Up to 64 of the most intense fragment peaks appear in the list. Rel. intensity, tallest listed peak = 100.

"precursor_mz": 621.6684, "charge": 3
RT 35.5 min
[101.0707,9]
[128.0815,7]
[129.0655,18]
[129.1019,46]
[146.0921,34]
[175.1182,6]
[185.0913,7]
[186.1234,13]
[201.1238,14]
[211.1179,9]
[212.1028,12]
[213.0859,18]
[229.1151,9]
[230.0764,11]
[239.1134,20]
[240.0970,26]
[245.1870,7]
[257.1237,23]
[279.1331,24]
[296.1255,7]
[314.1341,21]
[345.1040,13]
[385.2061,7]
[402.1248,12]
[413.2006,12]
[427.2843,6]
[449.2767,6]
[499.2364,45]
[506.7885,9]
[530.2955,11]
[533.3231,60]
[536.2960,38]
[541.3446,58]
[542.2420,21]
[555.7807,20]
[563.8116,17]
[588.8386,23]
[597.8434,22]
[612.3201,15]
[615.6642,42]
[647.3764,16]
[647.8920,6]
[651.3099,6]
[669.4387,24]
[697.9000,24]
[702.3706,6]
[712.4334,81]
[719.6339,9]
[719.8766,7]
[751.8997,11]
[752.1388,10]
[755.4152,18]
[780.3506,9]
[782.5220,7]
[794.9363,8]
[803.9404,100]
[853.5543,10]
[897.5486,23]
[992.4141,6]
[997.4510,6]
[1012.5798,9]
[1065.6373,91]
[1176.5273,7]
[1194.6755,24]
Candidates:
  QQPDTVEPDAIKPVGIR - confident, 99%
Molecular formula: C81H135N23O27
From protein: Cadherin-2 (CDH2, P19022)
Protein positions: 791-807
Precursor neutral mass: 1861.983 Da
Order not shown by the fragments: P8-D9, P13-I16
Assignments: 101.0707: a1 | 175.1182: y1 | 185.0913: PD-28 internal | 201.1238: TV internal | 213.0859: PD internal | 229.1151: VE internal | 239.1134: b2-18 | 240.0970: b2-17 | 257.1237: b2 | 296.1255: PDT-18 internal | 314.1341: PDT internal | 413.2006: PDTV internal | 427.2843: y8(2+) | 533.3231: y10(2+) | 536.2960: y15(3+) | 541.3446: y5 | 542.2420: PDTVE internal | 588.8386: y11-18(2+) | 597.8434: y11(2+) | 615.6642: p-18(3+) | 647.3764: y12(2+) | 651.3099: b6-18 | 669.4387: y6 | 697.9000: y13(2+) | 755.4152: y14(2+) | 780.3506: b7-18 | 782.5220: y7 | 794.9363: y15-18(2+) | 803.9404: y15(2+) | 853.5543: y8 | 1065.6373: y10 | 1194.6755: y11

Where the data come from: The sample under study is from Homo sapiens. Ions fragmented via HCD.